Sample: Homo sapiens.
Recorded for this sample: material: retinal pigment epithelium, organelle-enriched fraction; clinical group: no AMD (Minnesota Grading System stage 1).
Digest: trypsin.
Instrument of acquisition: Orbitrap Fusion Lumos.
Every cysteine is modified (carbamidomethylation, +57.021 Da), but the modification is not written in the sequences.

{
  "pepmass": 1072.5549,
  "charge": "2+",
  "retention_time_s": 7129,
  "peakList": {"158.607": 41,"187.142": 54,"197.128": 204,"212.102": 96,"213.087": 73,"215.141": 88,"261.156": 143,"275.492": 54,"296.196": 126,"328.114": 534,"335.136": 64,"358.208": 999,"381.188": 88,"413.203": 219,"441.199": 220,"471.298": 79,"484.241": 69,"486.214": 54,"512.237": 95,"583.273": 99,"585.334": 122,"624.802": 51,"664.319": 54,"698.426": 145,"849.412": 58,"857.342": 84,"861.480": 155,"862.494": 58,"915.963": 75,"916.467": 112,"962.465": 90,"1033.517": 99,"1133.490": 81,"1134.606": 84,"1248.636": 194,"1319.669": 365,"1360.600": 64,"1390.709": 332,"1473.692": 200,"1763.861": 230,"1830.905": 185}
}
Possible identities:
1. LTVPDDIAANCIYLNIPNK: near certain
Elemental formula: C95H154N24O30S
Theoretical neutral mass: 2143.0983 Da
Precursor mass error: -1.4 ppm
Matched intensity: 77%
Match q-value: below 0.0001
Species: Homo sapiens
Neutral mass: 2143.095 Da
Order not shown by the fragments: L1-T2, P4-I7, C11-I12, N18-K19
Assigned peaks:
187.14 → a2
197.13 → b2-H2O
212.10 → internal PN
213.09 → internal PD
215.14 → b2
261.16 → y2
296.20 → b3-H2O
328.11 → internal PDD
358.21 → y3
413.20 → internal TVPD
441.20 → internal PDDI
471.30 → y4
512.24 → internal PDDIA
583.27 → internal PDDIAA
585.33 → y5
698.43 → y6
861.48 → y7
915.96 → y16 2+
916.47 → y16 2+ isotope
1134.61 → y9
1248.64 → y10
1319.67 → y11
1390.71 → y12
1830.91 → y16